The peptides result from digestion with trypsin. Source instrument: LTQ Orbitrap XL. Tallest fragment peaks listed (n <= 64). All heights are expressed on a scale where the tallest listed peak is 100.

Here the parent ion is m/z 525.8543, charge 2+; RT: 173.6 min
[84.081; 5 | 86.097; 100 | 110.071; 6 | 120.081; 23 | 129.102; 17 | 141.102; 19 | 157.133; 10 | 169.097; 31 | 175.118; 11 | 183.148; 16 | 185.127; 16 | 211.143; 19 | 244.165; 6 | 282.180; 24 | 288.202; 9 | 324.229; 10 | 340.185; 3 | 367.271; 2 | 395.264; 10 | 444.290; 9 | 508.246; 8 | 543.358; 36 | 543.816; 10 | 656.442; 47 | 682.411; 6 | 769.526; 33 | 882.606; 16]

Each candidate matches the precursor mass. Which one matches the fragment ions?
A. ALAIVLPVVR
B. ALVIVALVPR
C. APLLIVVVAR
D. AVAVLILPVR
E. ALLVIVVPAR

Chosen: C (APLLIVVVAR).

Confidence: 99%
Interpreted peaks: 86.10: L/I immonium; 141.10: a2; 169.10: b2; 175.12: y1; 183.15: int(PL-CO); 211.14: int(PL); 282.18: b3; 324.23: int(PLL); 367.27: a4; 395.26: b4; 444.29: y4; 543.36: y5; 656.44: y6; 769.53: y7; 882.61: y8